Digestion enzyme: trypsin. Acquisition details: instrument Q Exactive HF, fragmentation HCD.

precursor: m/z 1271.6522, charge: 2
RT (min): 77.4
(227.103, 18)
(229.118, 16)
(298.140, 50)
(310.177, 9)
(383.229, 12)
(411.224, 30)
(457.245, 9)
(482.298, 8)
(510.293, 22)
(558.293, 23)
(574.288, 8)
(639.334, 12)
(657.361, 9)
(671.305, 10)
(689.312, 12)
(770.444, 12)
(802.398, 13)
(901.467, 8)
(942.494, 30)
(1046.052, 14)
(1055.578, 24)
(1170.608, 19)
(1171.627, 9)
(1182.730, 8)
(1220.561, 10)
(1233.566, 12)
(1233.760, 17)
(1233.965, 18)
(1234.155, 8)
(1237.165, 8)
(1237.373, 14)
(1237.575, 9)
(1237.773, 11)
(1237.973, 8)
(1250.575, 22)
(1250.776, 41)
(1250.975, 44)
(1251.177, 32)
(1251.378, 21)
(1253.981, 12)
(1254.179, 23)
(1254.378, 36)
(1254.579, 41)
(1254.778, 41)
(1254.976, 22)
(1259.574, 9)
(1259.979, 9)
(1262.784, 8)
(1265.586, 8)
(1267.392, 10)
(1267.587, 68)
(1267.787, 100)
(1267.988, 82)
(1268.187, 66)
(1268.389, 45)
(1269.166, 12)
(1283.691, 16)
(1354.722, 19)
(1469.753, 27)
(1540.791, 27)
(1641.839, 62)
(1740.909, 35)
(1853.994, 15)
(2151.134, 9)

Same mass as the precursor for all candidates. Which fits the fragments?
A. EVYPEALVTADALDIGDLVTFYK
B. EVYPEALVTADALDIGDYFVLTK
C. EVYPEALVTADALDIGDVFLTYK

Choice A (EVYPEALVTADALDIGDLVTFYK).

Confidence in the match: very high, 98%
Annotation: 229.118: b(2); 298.140: internal PEA; 310.177: y(2); 411.224: internal PEAL; 457.245: y(3); 510.293: internal PEALV; 558.293: y(4); 657.361: y(5); 671.305: b(6)-H2O; 689.312: b(6); 770.444: y(6); 802.398: b(7); 901.467: b(8); 942.494: y(8); 1055.578: y(9); 1170.608: y(10); 1283.691: y(11); 1354.722: y(12); 1469.753: y(13); 1540.791: y(14); 1641.839: y(15); 1740.909: y(16); 1853.994: y(17); 2151.134: y(20)